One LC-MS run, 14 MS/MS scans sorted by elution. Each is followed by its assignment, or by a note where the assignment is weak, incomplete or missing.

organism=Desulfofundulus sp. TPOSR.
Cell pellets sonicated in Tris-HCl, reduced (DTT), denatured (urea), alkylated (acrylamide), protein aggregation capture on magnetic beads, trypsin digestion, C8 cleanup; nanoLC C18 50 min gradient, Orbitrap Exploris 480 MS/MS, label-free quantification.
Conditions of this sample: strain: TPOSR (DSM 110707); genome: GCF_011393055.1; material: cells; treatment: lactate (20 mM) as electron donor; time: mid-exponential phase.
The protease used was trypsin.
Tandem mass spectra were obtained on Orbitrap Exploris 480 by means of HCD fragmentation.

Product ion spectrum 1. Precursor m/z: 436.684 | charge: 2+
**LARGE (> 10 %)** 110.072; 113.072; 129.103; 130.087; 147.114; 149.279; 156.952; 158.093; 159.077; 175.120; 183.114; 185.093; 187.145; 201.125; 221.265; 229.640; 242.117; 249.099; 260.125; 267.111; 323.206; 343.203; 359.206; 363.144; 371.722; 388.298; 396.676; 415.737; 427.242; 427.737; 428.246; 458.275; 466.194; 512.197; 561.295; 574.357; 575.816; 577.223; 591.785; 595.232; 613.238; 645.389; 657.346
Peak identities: {"y3": 260.125, "b2": 267.111, "b5": 512.197, "b6": 613.238, "y3-H2O": 242.117, "b2-H2O": 249.099, "b4-H2O": 363.144, "b6-H2O": 595.232, "H immonium": 110.072}
Match: EHGGMTPSG (prob. 0.50) or other (prob. 0.50)
Precursor neutral mass: 871.353 Da

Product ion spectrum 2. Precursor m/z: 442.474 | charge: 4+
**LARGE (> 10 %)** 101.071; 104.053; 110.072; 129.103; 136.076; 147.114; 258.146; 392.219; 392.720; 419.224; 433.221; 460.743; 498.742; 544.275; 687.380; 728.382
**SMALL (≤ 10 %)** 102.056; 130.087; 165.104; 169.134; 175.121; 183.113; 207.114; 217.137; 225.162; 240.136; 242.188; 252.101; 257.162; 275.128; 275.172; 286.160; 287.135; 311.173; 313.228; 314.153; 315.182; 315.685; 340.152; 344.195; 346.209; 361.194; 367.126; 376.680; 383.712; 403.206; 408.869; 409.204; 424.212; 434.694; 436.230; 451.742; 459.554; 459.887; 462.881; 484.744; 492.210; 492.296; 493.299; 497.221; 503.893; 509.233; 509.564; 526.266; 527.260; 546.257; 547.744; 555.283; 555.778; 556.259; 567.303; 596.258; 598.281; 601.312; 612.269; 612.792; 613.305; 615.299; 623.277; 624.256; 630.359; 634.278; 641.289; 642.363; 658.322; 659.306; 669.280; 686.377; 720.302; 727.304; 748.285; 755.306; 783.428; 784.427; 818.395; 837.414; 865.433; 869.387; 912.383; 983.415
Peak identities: {"y1": 147.114, "y2": 275.172, "y3": 346.209, "y6": 658.322, "y13+++": 509.233, "b2": 242.188, "b3": 313.228, "b6": 728.382, "b7": 865.433, "b7++": 433.221, "b8++": 498.742, "b9++": 555.283, "b10++": 612.792, "b10+++": 408.869, "y1-H2O": 129.103, "y1-NH3": 130.087, "y2-H2O": 257.162, "y2-NH3": 258.146, "y5-NH3": 526.266, "y6-NH3": 641.289, "y14-H2O++": 818.395, "b2-NH3": 225.162, "b7-H2O++": 424.212, "int(HMLD)": 497.221, "Q immonium": 101.071, "M immonium": 104.053, "H immonium": 110.072, "Y immonium": 136.076, "b10+++ isotope": 409.204, "y13+++ isotope": 509.564}
Match: LKAYDHHMLDQS[-18.0106]AQK (prob. 0.60) or LKAYDHHMLD[-18.0106]QSAQK (prob. 0.25)
Precursor neutral mass: 1765.867 Da

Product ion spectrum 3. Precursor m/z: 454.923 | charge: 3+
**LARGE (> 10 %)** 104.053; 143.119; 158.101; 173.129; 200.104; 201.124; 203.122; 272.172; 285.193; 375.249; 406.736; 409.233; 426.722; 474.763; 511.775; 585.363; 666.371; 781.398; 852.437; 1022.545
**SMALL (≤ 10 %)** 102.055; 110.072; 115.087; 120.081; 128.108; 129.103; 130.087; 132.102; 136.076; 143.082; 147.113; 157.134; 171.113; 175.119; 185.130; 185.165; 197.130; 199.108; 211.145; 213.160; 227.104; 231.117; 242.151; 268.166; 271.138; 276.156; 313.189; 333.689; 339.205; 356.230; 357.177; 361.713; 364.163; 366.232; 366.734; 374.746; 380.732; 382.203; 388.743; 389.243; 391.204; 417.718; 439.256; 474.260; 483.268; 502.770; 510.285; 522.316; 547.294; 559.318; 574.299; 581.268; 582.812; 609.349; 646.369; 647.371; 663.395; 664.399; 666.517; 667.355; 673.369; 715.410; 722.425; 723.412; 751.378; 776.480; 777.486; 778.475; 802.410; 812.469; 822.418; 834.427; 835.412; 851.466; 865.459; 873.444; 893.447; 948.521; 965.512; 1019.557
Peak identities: {"y1": 147.113, "y2": 276.156, "y5": 585.363, "y6": 722.425, "y6++": 361.713, "y7": 851.466, "y8": 948.521, "y8++": 474.763, "y9": 1019.557, "y9++": 510.285, "b2": 231.117, "y1-H2O": 129.103, "y1-NH3": 130.087, "a2": 203.122, "E immonium": 102.055, "M immonium": 104.053, "H immonium": 110.072}
Match: MVLAPEHPLVEK (prob. 0.95)
Precursor neutral mass: 1361.747 Da
Residues the ladder does not order: M1-V2, P8-V10

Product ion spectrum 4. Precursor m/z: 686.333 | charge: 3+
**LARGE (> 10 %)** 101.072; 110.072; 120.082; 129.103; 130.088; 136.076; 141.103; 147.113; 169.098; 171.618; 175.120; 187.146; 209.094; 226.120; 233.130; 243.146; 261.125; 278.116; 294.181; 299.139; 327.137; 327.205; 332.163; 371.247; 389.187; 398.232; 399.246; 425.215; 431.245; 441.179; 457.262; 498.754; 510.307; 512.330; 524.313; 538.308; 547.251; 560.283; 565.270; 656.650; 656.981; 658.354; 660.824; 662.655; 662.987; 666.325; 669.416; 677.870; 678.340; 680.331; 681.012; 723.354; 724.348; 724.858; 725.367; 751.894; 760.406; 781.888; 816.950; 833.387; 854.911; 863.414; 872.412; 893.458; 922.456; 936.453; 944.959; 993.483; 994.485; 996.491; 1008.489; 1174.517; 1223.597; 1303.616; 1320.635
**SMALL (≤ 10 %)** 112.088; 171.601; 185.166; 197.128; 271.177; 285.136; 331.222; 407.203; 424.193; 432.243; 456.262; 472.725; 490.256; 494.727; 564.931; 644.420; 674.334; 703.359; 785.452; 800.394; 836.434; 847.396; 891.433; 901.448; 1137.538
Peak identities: {"y1": 147.113, "y2": 294.181, "y3": 431.245, "y4": 560.283, "y5": 723.354, "y6": 836.434, "y7": 893.458, "y8": 1008.489, "y10": 1223.597, "y11": 1320.635, "y11++": 660.824, "y12++": 724.858, "y13++": 781.888, "y14++": 863.414, "y15++": 944.959, "y16++": 993.483, "y16+++": 662.655, "b2": 169.098, "b3": 332.163, "y1-H2O": 129.103, "y1-NH3": 130.088, "y11-NH3": 1303.616, "y14-NH3++": 854.911, "y15-NH3++": 936.453, "a2": 141.103, "p-H2O+++": 680.331, "int(PYY)": 424.193, "int(YYN)": 441.179, "int(PYYNK)": 666.325, "Q immonium": 101.072, "H immonium": 110.072, "F immonium": 120.082, "Y immonium": 136.076, "y16+++ isotope": 662.987}
Match: APYYNKPSQDGLYEHFK (prob. 0.99)
Precursor neutral mass: 2055.977 Da
Residues the ladder does not order: S8-Q9

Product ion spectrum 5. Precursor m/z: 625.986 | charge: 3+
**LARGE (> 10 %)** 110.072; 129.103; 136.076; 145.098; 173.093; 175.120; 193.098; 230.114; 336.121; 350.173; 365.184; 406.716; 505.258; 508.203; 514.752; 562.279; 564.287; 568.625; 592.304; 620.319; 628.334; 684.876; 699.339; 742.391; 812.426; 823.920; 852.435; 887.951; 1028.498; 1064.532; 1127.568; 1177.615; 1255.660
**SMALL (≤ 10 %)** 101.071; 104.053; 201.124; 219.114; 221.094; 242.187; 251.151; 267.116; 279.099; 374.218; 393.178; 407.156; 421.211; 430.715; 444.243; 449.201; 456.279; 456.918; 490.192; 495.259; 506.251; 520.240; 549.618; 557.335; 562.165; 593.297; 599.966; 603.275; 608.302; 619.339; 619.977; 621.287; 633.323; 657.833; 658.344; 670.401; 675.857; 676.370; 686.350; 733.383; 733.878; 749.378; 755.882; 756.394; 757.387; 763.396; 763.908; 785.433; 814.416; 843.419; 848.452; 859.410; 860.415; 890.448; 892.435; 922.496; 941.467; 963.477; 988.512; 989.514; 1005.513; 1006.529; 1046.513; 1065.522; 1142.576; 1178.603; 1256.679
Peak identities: -
Match: no peptide assigned
Precursor neutral mass: 1874.936 Da

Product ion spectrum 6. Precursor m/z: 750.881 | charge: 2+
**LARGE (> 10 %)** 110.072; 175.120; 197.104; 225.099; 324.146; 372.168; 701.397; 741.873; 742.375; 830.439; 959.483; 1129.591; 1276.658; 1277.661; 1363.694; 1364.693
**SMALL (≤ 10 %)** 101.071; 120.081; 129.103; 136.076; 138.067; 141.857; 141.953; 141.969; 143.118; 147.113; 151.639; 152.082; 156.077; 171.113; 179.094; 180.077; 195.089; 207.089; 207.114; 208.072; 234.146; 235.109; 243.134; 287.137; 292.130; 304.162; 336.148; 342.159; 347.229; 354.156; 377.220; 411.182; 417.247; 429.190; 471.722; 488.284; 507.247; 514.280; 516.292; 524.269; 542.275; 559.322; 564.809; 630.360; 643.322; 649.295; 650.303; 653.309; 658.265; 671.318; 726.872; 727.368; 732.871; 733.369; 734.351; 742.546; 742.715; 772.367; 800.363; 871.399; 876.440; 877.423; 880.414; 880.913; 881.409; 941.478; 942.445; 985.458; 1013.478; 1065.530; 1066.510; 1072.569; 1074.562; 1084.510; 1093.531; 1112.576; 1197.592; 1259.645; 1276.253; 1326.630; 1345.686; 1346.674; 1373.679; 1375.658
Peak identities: -
Match: no peptide assigned
Precursor neutral mass: 1499.747 Da

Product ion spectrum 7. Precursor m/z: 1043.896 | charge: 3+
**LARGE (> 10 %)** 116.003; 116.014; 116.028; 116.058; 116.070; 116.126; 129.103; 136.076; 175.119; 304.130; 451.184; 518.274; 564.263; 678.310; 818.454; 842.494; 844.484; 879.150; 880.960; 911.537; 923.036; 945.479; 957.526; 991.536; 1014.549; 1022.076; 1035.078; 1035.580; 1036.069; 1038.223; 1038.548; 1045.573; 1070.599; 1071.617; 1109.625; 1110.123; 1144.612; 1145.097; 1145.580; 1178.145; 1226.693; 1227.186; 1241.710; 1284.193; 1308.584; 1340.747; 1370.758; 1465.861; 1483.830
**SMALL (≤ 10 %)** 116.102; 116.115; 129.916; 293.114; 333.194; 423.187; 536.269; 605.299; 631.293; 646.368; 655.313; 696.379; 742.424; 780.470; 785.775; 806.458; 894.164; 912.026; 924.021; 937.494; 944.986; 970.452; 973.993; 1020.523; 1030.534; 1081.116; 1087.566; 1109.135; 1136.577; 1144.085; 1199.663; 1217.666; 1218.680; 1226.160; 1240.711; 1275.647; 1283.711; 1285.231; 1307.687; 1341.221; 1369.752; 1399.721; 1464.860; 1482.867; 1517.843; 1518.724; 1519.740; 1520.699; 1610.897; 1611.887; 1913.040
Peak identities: -
Match: not identified
Precursor neutral mass: 3128.666 Da

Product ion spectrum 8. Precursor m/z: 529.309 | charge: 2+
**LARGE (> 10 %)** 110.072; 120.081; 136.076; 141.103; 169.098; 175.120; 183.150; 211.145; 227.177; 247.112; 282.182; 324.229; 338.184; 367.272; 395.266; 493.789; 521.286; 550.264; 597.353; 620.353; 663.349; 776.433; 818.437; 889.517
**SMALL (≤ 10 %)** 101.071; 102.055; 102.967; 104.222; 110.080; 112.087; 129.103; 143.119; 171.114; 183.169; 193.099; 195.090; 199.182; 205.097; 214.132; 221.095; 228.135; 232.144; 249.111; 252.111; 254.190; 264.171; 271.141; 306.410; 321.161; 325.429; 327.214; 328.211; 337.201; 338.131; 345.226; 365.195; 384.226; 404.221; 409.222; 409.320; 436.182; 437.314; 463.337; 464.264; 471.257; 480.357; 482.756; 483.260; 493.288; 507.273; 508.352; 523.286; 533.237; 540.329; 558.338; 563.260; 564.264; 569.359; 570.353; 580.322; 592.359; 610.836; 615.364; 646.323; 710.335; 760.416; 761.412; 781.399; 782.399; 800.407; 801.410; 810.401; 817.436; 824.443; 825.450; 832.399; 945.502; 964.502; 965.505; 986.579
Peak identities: {"y1": 175.120, "y2": 338.184, "y4": 550.264, "y5": 663.349, "y6": 776.433, "y7": 889.517, "y8": 986.579, "y8++": 493.789, "b2": 169.098, "b3": 282.182, "b4": 395.266, "b5": 508.352, "y3-NH3": 436.182, "y4-NH3": 533.237, "y5-NH3": 646.323, "b3-H2O": 264.171, "a2": 141.103, "a3": 254.190, "a4": 367.272, "a5": 480.357, "int(PI-CO)": 183.150, "int(IL-CO)": 199.182, "int(PI)": 211.145, "int(IL)": 227.177, "int(PIL)": 324.229, "int(PILL)": 437.314, "R-NH3 immonium": 112.087, "Y immonium": 136.076}
Match: APILLPDYR (prob. 0.99)
Precursor neutral mass: 1056.603 Da
Residues the ladder does not order: P6-D7

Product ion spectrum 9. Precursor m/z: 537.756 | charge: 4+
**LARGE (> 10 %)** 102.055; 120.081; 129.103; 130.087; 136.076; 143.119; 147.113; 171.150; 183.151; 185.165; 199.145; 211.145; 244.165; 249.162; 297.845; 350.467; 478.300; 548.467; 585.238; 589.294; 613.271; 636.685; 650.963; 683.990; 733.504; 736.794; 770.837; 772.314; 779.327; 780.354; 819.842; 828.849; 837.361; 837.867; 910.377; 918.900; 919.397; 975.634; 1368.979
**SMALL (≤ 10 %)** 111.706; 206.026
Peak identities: {"y1": 147.113, "y4": 478.300, "y15++": 837.361, "y16++": 918.900, "b2": 199.145, "b7": 772.314, "b8": 919.397, "y1-H2O": 129.103, "y1-NH3": 130.087, "y15-NH3++": 828.849, "y16-NH3++": 910.377, "a2": 171.150, "E immonium": 102.055, "F immonium": 120.081, "Y immonium": 136.076, "y15++ isotope": 837.867}
Match: VVLYDGSFHPVDSSELAFK + a calcium ion in place of two protons (+37.947 Da) (site open) (prob. 0.40) or other (prob. 0.60)
Precursor neutral mass: 2146.995 Da

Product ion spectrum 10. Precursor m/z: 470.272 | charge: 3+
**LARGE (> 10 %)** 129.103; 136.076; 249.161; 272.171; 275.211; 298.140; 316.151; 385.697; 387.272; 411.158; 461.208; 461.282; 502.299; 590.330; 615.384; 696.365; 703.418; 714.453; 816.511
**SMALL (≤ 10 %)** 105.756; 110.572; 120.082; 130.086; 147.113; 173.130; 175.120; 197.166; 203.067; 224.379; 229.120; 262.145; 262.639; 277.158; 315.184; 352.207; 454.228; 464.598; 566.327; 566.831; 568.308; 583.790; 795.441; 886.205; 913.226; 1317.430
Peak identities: {"y1": 147.113, "y2": 275.211, "y3": 461.282, "y4": 590.330, "y5": 703.418, "y5++": 352.207, "y6": 816.511, "y9++": 566.327, "b2": 277.158, "y1-H2O": 129.103, "y1-NH3": 130.086, "b4-H2O": 461.208, "a2": 249.161, "int(DS)": 203.067, "int(ID)": 229.120, "int(IDS-H2O)": 298.140, "int(WK)": 315.184, "int(IDS)": 316.151, "Y immonium": 136.076, "y9++ isotope": 566.831}
Match: YIDSIILEWKK picked at isotope +1 (prob. 0.50) or YIDSILLEWKK picked at isotope +1 (prob. 0.50)
Precursor neutral mass: 1407.794 Da (M+1 peak)

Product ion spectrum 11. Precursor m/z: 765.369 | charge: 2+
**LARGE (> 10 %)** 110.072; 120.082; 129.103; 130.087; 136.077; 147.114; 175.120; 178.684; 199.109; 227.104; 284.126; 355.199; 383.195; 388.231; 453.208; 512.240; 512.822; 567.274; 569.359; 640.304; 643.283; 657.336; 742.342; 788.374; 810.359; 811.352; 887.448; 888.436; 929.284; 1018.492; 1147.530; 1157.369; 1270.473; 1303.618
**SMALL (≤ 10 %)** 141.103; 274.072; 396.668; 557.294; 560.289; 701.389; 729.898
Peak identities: {"y1": 175.120, "y3": 388.231, "y5": 560.289, "y6": 657.336, "y7": 788.374, "y8": 887.448, "y9": 1018.492, "y10": 1147.530, "y12": 1303.618, "b2": 227.104, "b3": 284.126, "b4": 383.195, "b5": 512.240, "b6": 643.283, "b7": 742.342, "y6-NH3": 640.304, "a2": 199.109, "a4": 355.199}
Match: PEGVEMVMPGDNVR (prob. 0.90)
Precursor neutral mass: 1528.723 Da
Residues the ladder does not order: P1-E2, G10-D11, N12-V13

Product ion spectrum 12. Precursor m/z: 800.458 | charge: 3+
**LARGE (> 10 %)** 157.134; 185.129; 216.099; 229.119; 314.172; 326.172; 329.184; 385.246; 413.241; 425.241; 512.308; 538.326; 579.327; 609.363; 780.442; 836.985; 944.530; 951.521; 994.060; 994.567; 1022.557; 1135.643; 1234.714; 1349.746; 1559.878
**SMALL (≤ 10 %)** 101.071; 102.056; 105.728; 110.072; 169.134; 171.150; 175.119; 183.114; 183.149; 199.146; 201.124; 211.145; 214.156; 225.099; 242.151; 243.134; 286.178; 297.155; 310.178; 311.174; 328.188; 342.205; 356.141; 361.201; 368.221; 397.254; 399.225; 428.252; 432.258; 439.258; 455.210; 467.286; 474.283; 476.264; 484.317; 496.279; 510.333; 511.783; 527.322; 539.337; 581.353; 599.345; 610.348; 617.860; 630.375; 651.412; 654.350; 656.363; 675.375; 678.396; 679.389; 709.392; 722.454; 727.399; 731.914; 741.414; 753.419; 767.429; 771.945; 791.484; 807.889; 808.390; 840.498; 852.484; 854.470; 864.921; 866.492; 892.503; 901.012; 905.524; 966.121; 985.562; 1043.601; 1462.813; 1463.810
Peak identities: -
Match: none found
Precursor neutral mass: 2398.352 Da

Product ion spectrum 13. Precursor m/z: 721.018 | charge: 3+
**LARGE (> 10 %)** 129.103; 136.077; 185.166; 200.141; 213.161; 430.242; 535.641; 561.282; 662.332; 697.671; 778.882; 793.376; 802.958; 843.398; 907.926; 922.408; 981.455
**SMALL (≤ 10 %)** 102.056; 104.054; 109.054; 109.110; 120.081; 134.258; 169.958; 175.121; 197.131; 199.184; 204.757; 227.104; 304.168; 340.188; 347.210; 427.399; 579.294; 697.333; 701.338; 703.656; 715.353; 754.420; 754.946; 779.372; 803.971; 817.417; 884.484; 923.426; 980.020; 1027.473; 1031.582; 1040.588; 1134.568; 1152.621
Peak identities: {"y1": 175.121, "y4": 430.242, "y5": 561.282, "y6": 662.332, "y7": 793.376, "y8": 922.408, "y10": 1134.568, "y14++": 778.882, "y15++": 843.398, "y16++": 907.926, "y17++": 981.455, "y18+++": 697.333, "b2": 200.141, "b3": 347.210, "b9": 1027.473, "int(LV-CO)": 185.166, "int(LV)": 213.161, "E immonium": 102.056, "M immonium": 104.054, "F immonium": 120.081, "y18+++ isotope": 697.671}
Match: AKFEELTADLVEMTMGPTR plus a sodium ion in place of a proton (+21.982 Da), site not determined (prob. 0.90)
Precursor neutral mass: 2160.032 Da

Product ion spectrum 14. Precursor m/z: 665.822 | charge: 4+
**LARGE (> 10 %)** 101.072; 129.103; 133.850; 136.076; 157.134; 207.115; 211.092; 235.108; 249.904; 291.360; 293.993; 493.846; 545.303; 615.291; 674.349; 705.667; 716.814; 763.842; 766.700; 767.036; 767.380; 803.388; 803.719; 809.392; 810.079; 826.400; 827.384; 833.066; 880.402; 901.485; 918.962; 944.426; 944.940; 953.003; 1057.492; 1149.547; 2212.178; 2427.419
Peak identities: {"y4": 545.303, "y5": 674.349, "y7": 901.485, "y14++": 826.400, "y18++": 1057.492, "y20++": 1149.547, "b2": 235.108, "a2": 207.115, "Q immonium": 101.072, "Y immonium": 136.076}
Match: YAQALYDLAEAQGLVDQVEQELR + a potassium ion in place of a proton (+37.956 Da) (site open) (prob. 0.40) or other (prob. 0.60)
Precursor neutral mass: 2659.259 Da